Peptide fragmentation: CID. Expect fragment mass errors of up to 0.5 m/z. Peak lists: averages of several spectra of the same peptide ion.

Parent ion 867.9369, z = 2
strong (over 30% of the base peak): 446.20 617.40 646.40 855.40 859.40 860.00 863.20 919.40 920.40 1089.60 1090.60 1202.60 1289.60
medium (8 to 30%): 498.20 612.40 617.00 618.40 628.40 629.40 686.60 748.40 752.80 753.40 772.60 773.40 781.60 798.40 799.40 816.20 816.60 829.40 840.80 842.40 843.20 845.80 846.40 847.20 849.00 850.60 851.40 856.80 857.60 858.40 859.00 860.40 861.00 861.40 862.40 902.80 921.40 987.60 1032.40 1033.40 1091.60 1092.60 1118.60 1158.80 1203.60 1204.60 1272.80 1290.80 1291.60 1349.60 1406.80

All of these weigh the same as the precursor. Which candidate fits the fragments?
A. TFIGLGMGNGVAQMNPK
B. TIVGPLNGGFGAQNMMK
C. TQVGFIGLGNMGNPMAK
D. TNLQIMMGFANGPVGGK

The answer is C, TQVGFIGLGNMGNPMAK. The counts of b and y ions that match are 3 for A, 1 for B, 16 for C and 3 for D.

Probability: 99%
Fragment annotation:
y4	446.20
y6	617.40
b6-H2O	628.40
b6-NH3	629.40
b6	646.40
y7	748.40
y15^2	753.40
b8-H2O	798.40
b8	816.60
b9-H2O	855.40
precursor-H2O^2	859.40
y8	862.40
y9	919.40
y9+i	920.40
b10	987.60
y10	1032.40
y10+i	1033.40
y11	1089.60
y11+i	1090.60
b11	1118.60
y12	1202.60
y12+i	1203.60
b13	1289.60
y13	1349.60
y14	1406.80